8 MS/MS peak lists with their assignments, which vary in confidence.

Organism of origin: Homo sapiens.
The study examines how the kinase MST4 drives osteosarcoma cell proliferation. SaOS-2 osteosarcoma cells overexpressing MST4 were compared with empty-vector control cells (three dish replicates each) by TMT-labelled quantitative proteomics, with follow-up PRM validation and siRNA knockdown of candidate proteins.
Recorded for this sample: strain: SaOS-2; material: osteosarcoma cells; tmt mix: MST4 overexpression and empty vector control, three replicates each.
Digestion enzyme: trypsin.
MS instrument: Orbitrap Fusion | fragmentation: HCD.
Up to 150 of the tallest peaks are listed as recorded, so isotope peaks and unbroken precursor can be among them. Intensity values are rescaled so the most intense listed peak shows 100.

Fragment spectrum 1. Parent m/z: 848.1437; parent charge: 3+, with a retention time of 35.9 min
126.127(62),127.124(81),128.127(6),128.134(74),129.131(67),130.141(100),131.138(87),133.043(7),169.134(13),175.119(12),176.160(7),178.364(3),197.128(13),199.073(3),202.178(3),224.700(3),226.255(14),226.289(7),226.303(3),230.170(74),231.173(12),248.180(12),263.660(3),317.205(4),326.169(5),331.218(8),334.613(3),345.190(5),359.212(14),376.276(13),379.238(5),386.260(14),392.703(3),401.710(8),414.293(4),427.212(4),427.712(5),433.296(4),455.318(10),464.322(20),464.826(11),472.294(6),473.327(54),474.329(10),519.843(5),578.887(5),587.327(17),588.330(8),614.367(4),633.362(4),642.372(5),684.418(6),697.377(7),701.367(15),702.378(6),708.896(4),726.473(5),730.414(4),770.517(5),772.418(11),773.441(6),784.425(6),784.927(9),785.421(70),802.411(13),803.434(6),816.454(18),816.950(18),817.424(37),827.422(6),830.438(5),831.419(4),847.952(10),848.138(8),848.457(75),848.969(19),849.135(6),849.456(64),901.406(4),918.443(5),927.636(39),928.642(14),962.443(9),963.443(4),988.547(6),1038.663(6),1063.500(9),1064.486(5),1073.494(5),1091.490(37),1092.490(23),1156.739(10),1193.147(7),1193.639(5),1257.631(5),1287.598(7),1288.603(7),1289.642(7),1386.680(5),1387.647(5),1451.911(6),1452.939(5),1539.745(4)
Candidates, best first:
1. [+229.1629]-ELN[+0.9840]NTC[+57.0215]EPVVTQPK[+229.1629]PK[+229.1629], fairly high, 95%
Intensity explained: 61%; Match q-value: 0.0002; Organism: Homo sapiens; Neutral mass: 2541.409 Da
Fragment matches: y1 at 376.276, y2 at 473.327, y4 at 927.636, y4 2+ at 464.322, y6 at 1156.739, y6 2+ at 578.887, y9 at 1451.911, y9 2+ at 726.473, b1 at 359.212, b2 at 472.294, b3 at 587.327, b4 at 701.367, b5 at 802.411, b6 at 962.443, b7 at 1091.490, b9 at 1287.598, b10 at 1386.680, y2-H2O at 455.318, y5-NH3 at 1038.663, y5-NH3 2+ at 519.843, b7-H2O at 1073.494, a1 at 331.218, precursor 3+ at 848.138, internal-EPV at 326.169, internal-TQPK[+229.1629] at 684.418, C(cam) immonium at 133.043, intact tag at 230.170, reporter at 126.127, reporter at 127.124, reporter at 128.127, reporter at 128.134, reporter at 129.131, reporter at 130.141, reporter at 131.138, intact tag isotope at 231.173, y4 2+ isotope at 464.826, y2 isotope at 474.329, b3 isotope at 588.330, y4 isotope at 928.642, b6 isotope at 963.443, b7 isotope at 1092.490, b9 isotope at 1288.603

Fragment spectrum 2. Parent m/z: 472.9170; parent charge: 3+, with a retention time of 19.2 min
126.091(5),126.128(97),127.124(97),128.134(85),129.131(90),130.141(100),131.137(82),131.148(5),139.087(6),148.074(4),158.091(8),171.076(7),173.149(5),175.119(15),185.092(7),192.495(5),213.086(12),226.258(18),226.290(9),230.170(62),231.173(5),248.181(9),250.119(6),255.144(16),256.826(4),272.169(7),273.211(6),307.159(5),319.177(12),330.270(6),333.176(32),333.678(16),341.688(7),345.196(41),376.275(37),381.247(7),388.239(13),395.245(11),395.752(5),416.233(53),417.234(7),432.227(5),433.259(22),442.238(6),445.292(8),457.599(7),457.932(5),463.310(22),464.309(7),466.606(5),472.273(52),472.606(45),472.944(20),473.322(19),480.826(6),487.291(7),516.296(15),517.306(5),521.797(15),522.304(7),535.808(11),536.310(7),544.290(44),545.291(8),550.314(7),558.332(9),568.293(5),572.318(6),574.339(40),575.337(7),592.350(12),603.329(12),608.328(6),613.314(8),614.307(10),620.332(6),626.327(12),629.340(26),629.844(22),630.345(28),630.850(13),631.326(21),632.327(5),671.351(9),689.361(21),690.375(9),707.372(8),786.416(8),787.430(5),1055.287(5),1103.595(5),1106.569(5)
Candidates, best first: not identified
Neutral mass: 1415.729 Da

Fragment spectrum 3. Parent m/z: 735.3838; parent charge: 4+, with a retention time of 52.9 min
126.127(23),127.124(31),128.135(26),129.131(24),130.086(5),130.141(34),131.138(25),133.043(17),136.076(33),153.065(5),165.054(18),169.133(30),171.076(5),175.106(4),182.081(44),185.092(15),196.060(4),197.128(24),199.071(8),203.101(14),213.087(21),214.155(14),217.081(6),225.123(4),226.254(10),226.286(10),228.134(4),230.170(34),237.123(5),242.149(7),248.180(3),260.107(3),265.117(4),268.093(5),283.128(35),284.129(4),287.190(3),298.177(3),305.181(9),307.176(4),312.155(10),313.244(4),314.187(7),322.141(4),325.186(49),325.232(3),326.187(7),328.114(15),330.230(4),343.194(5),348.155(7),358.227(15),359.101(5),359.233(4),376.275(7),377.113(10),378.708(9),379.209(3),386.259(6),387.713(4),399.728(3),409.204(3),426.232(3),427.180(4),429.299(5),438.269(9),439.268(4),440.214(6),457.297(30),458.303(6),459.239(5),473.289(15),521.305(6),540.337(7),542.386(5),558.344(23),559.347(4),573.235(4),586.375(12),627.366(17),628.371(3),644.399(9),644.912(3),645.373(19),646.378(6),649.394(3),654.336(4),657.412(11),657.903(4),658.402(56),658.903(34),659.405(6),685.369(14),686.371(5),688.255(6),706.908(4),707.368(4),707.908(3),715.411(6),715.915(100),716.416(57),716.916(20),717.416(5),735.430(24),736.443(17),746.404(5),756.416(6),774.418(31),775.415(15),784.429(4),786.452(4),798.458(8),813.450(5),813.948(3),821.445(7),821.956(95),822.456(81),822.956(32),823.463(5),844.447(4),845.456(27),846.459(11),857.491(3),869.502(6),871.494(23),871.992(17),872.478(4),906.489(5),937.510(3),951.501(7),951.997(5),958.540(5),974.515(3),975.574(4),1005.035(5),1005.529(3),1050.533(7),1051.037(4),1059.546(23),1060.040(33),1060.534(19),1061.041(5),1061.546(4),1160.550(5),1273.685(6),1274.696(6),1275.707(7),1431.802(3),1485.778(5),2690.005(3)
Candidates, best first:
1. [+229.1629]-GAVTSEALK[+229.1629]DPDVC[+57.0215]TDPVQLTTY, high, 99%
Intensity explained: 82%; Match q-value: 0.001; Organism: Homo sapiens; Neutral mass: 2937.506 Da
Fragment matches: y1 at 182.081, y2 at 283.128, y7 at 821.445, b1 at 287.190, b2 at 358.227, b3 at 457.297, b4 at 558.344, b5 at 645.373, b6 at 774.418, b7 at 845.456, b8 at 958.540, b9 2+ at 658.402, b10 2+ at 715.915, b12 2+ at 821.956, b13 2+ at 871.494, b14 2+ at 951.501, b16 2+ at 1059.546, y2-H2O at 265.117, b4-H2O at 540.337, b5-H2O at 627.366, b9-H2O 2+ at 649.394, b10-H2O 2+ at 706.908, b12-NH3 2+ at 813.450, b16-H2O 2+ at 1050.533, a2 at 330.230, a3 at 429.299, internal-PV-CO at 169.133, internal-TT-CO at 175.106, internal-DP-CO at 185.092, internal-PV at 197.128, internal-SE-H2O at 199.071, internal-TT at 203.101, internal-DP at 213.087, internal-QL-CO at 214.155, internal-SE at 217.081, internal-VQ at 228.134, internal-QL at 242.149, internal-VC[+57.0215] at 260.107, internal-PDV at 312.155, internal-PVQ at 325.186, internal-DPD at 328.114, internal-QLT at 343.194, internal-C[+57.0215]TD-H2O at 359.101, internal-C[+57.0215]TD at 377.113, internal-DPDV at 427.180, internal-PVQL at 438.269, internal-DPVQ at 440.214, internal-K[+229.1629]D at 473.289, internal-ALK[+229.1629] at 542.386, internal-PDVC[+57.0215]T at 573.235, internal-LK[+229.1629]D at 586.375, internal-ALK[+229.1629]D at 657.412, internal-K[+229.1629]DPD at 685.369, internal-PDVC[+57.0215]TD at 688.255, C(cam) immonium at 133.043, Y immonium at 136.076, intact tag at 230.170, reporter at 126.127, reporter at 127.124, reporter at 128.135, reporter at 129.131, reporter at 130.141, reporter at 131.138, y2 isotope at 284.129, internal-PVQ isotope at 326.187, b2 isotope at 359.233, b3 isotope at 458.303, b4 isotope at 559.347, b5-H2O isotope at 628.371, b5 isotope at 646.378, b9 2+ isotope at 658.903, b9 2+ 2nd isotope at 659.405, internal-K[+229.1629]DPD isotope at 686.371, b10 2+ isotope at 716.416, b10 2+ 2nd isotope at 716.916, b10 2+ 3rd isotope at 717.416, b6 isotope at 775.415, b12-NH3 2+ isotope at 813.948, b12 2+ isotope at 822.456, b12 2+ 2nd isotope at 822.956, b12 2+ 3rd isotope at 823.463, b7 isotope at 846.459, b13 2+ isotope at 871.992, b14 2+ isotope at 951.997, b16-H2O 2+ isotope at 1051.037, b16 2+ isotope at 1060.040, b16 2+ 2nd isotope at 1060.534, b16 2+ 3rd isotope at 1061.041

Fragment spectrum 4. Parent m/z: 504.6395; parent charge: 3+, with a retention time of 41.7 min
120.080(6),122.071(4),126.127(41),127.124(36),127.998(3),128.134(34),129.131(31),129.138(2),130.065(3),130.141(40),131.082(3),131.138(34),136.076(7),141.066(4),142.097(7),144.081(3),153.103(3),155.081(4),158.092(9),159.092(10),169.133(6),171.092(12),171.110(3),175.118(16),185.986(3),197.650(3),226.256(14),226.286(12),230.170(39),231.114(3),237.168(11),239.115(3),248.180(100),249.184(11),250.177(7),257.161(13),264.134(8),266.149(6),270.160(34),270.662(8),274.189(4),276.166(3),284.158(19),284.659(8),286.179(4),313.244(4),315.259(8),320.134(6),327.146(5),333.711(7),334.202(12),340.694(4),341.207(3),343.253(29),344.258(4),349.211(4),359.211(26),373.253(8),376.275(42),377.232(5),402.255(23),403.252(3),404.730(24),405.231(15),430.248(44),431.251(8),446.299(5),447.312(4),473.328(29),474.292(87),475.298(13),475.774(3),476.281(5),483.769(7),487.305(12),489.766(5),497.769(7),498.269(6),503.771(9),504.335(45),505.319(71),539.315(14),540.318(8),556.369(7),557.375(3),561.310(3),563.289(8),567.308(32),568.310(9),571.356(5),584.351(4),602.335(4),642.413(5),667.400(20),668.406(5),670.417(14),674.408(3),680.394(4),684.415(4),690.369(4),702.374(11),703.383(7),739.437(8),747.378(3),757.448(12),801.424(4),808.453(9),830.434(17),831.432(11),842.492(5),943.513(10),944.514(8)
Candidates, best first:
1. [+229.1629]-LMPVSAQT[-18.0106]PK[+229.1629], fairly high, 90%
Intensity explained: 40%; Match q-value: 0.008; Organism: Homo sapiens; Neutral mass: 1510.897 Da
Fragment matches: y1 at 376.275, y2 at 473.328, y2 2+ at 237.168, y3 at 556.369, y6 at 842.492, b1 at 343.253, b2 at 474.292, b4 at 670.417, b5 at 757.448, y4-NH3 at 667.400, y4-H2O 2+ at 333.711, y4-NH3 2+ at 334.202, b5-H2O at 739.437, a1 at 315.259, a2 at 446.299, internal-PVS-H2O at 266.149, internal-PVS at 284.158, intact tag at 230.170, reporter at 126.127, reporter at 127.124, reporter at 128.134, reporter at 129.131, reporter at 129.138, reporter at 130.141, reporter at 131.138, b1 isotope at 344.258, b2 isotope at 475.298, y3 isotope at 557.375, y4-NH3 isotope at 668.406

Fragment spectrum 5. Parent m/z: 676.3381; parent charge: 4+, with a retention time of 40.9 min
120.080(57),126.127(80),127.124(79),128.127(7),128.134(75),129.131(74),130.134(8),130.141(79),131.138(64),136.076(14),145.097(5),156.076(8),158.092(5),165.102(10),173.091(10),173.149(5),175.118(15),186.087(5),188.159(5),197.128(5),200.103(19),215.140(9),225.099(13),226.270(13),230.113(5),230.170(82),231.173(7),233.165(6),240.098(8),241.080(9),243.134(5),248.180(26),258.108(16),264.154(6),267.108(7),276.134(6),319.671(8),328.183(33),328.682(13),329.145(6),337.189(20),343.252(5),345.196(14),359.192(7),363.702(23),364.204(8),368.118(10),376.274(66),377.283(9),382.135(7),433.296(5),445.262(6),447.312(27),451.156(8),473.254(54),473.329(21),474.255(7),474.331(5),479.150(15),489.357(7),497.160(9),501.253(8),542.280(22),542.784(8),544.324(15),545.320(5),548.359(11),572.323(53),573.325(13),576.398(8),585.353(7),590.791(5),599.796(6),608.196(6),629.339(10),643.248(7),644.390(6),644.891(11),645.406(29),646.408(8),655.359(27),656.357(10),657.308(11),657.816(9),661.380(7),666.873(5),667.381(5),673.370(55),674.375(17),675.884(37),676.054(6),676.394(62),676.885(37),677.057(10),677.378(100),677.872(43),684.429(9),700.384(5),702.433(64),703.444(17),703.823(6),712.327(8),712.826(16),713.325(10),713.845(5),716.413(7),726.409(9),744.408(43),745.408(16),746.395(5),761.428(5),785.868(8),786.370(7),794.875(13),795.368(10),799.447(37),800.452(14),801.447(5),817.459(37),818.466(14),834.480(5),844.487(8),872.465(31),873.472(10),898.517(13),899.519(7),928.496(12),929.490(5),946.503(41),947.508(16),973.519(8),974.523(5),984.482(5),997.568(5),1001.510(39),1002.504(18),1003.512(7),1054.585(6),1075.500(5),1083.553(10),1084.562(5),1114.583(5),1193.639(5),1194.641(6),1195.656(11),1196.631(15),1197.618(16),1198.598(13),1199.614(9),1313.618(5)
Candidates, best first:
1. [+229.1629]-DQVTAQEIFQDN[+0.9840]HEDGPTAK[+229.1629], high, 98%
Intensity explained: 66%; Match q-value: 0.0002; Organism: Homo sapiens; Neutral mass: 2701.323 Da
Fragment matches: y1 at 376.274, y2 at 447.312, y3 at 548.359, y4 at 645.406, y5 at 702.433, y6 at 817.459, y7 at 946.503, y8 at 1083.553, y8 2+ at 542.280, y9 at 1198.598, y9 2+ at 599.796, y10 at 1313.618, y10 2+ at 657.308, y12 2+ at 794.875, b1 at 345.196, b2 at 473.254, b3 at 572.323, b4 at 673.370, b5 at 744.408, b6 at 872.465, b7 at 1001.510, b8 at 1114.583, y5-H2O at 684.429, y6-H2O at 799.447, y7-H2O at 928.496, y9-H2O 2+ at 590.791, y11-H2O 2+ at 712.327, y11-NH3 2+ at 712.826, y12-H2O 2+ at 785.868, b4-H2O at 655.359, b7-NH3 at 984.482, a2 at 445.262, a3 at 544.324, a5 at 716.413, internal-TA-CO at 145.097, internal-TA at 173.091, internal-AQ at 200.103, internal-EI-CO at 215.140, internal-QE-CO at 230.113, internal-QE-H2O at 240.098, internal-EI at 243.134, internal-QE at 258.108, internal-HE at 267.108, internal-FQ at 276.134, internal-AQE at 329.145, internal-DN[+0.9840]H at 368.118, internal-N[+0.9840]HE at 382.135, internal-DN[+0.9840]HE at 497.160, F immonium at 120.080, intact tag at 230.170, reporter at 126.127, reporter at 127.124, reporter at 128.127, reporter at 128.134, reporter at 129.131, reporter at 130.134, reporter at 130.141, reporter at 131.138, intact tag isotope at 231.173, b2 isotope at 474.255, y8 2+ isotope at 542.784, b3 isotope at 573.325, y4 isotope at 646.408, b4-H2O isotope at 656.357, y10 2+ isotope at 657.816, b4 isotope at 674.375, y11-NH3 2+ isotope at 713.325, b5 isotope at 745.408, y12-H2O 2+ isotope at 786.370, y6-H2O isotope at 800.452, y6 isotope at 818.466, b6 isotope at 873.472, y7 isotope at 947.508, b7 isotope at 1002.504, b7 2nd isotope at 1003.512, y8 isotope at 1084.562

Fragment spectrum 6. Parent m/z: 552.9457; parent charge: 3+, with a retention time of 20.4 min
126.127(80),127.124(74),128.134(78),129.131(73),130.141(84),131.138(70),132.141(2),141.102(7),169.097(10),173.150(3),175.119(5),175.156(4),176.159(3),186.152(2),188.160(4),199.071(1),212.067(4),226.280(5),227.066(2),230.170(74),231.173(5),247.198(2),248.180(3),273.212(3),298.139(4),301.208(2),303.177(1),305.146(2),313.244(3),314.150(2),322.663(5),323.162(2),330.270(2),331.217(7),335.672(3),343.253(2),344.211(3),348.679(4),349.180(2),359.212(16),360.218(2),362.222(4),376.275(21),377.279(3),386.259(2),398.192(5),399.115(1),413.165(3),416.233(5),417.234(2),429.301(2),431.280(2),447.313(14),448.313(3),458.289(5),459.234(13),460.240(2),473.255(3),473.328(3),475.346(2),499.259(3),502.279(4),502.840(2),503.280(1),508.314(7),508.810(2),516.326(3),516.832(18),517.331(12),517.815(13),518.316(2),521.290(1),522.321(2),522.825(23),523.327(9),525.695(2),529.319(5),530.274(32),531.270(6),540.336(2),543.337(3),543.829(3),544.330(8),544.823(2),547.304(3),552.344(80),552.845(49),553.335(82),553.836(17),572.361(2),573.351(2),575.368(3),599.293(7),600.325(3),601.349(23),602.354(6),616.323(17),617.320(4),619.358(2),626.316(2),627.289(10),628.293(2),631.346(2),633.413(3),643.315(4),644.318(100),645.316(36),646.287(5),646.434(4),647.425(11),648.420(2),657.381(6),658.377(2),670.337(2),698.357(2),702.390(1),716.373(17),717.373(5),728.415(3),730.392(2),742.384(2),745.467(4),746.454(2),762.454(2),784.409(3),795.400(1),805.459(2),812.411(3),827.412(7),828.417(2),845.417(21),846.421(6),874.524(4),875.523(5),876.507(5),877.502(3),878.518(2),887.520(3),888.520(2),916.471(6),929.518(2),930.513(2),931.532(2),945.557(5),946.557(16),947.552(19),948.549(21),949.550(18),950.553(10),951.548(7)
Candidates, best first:
1. [+229.1629]-EGNNPAEN[-17.0265]GDAK[+229.1629], medium, 75%
2. anything else, very low, 25%
Neutral mass: 1655.815 Da
Fragment matches: y1 at 376.275, y2 at 447.313, y4 at 619.358, y5 at 716.373, y6 at 845.417, b1 at 359.212, b2 at 416.233, b3 at 530.274, b4 at 644.318, b6 at 812.411, y2-H2O at 429.301, y3-H2O at 544.330, y4-H2O at 601.349, y5-H2O at 698.357, y6-H2O at 827.412, b4-H2O at 626.316, b4-NH3 at 627.289, a1 at 331.217, a3 at 502.279, a4 at 616.323, a6 at 784.409, internal-PAE at 298.139, internal-EN[-17.0265]GD at 399.115, intact tag at 230.170, reporter at 126.127, reporter at 127.124, reporter at 128.134, reporter at 129.131, reporter at 130.141, reporter at 131.138, reporter isotope at 132.141, intact tag isotope at 231.173, b1 isotope at 360.218, y1 isotope at 377.279, b2 isotope at 417.234, y2 isotope at 448.313, a3 isotope at 503.280, y4-H2O isotope at 602.354, b4-NH3 isotope at 628.293, b4 isotope at 645.316, y5 isotope at 717.373, y6-H2O isotope at 828.417, y6 isotope at 846.421

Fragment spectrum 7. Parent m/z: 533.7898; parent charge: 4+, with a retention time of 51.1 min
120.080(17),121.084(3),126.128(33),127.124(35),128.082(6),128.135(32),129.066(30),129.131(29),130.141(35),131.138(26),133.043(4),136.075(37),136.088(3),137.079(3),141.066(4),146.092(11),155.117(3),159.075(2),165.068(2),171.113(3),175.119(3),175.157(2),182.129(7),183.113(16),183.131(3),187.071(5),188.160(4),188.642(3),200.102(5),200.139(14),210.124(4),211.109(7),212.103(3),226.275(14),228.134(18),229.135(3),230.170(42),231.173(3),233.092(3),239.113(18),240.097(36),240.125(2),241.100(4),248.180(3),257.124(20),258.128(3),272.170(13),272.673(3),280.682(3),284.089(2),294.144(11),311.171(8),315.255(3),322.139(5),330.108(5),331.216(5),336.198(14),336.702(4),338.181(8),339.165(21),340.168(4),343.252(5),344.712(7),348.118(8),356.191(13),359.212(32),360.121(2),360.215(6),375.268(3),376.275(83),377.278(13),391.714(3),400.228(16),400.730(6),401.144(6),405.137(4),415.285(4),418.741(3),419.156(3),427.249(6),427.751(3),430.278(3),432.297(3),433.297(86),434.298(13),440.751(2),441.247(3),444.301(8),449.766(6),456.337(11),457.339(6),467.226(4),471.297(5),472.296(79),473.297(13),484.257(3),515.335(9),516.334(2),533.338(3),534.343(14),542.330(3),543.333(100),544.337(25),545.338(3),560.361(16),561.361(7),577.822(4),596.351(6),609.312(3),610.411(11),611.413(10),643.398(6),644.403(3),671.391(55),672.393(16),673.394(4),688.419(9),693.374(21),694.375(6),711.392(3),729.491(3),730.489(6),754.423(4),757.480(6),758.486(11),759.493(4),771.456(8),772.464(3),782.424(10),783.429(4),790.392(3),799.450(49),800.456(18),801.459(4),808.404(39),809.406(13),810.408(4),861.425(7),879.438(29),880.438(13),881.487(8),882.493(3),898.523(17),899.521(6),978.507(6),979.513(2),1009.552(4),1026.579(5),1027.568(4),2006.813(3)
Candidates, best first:
1. [+229.1629]-ELAQQVQQVADD[-18.0106]YGK[+229.1629], low, 60%
2. [+229.1629]-ELAQQVQQVAD[-18.0106]DYGK[+229.1629], very low, 25%
The peaks do not settle the modification site.
Organism: Homo sapiens; Neutral mass: 2131.130 Da
Fragment matches, assuming the first: y1 at 376.275, y1 2+ at 188.642, y2 at 433.297, y4 at 693.374, y5 at 808.404, y6 at 879.438, y7 at 978.507, b1 at 359.212, b2 at 472.296, b3 at 543.333, b4 at 671.391, b5 at 799.450, b6 at 898.523, b7 at 1026.579, y2-H2O at 415.285, y5-H2O at 790.392, y6-H2O at 861.425, b5-NH3 at 782.424, b6-NH3 at 881.487, b7-NH3 at 1009.552, a1 at 331.216, a2 at 444.301, a3 at 515.335, a4 at 643.398, a5 at 771.456, internal-AD-CO at 159.075, internal-VA at 171.113, internal-AD at 187.071, internal-AQ at 200.102, internal-QV-CO at 200.139, internal-QV at 228.134, internal-QQ at 257.124, internal-ADD[-18.0106] at 284.089, internal-QQV at 356.191, internal-LAQQ at 441.247, Y immonium at 136.075, intact tag at 230.170, reporter at 126.128, reporter at 127.124, reporter at 128.135, reporter at 129.131, reporter at 130.141, reporter at 131.138, Y immonium isotope at 137.079, internal-QV isotope at 229.135, intact tag isotope at 231.173, internal-QQ isotope at 258.128, b1 isotope at 360.215, y1 isotope at 377.278, y2 isotope at 434.298, b2 isotope at 473.297, a3 isotope at 516.334, b3 isotope at 544.337, b3 2nd isotope at 545.338, a4 isotope at 644.403, b4 isotope at 672.393, b4 2nd isotope at 673.394, y4 isotope at 694.375, a5 isotope at 772.464, b5-NH3 isotope at 783.429, b5 isotope at 800.456, b5 2nd isotope at 801.459, y5 isotope at 809.406, y5 2nd isotope at 810.408, y6 isotope at 880.438, b6-NH3 isotope at 882.493, b6 isotope at 899.521, y7 isotope at 979.513

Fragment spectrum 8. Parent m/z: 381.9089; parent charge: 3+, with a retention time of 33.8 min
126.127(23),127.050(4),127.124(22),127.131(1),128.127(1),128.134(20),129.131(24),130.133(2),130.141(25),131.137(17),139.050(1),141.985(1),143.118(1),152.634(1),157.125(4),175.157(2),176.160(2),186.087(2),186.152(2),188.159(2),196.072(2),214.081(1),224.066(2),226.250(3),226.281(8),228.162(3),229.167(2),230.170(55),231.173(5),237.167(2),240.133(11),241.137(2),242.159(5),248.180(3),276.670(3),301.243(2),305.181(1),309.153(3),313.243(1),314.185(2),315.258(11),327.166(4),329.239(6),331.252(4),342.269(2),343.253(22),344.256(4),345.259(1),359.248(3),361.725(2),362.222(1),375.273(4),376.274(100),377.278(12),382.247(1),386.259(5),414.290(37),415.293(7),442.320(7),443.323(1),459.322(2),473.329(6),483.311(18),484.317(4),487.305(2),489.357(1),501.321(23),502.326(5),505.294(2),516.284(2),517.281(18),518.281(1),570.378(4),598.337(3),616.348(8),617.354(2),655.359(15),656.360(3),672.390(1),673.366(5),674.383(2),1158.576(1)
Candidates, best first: unknown
Neutral mass: 1142.705 Da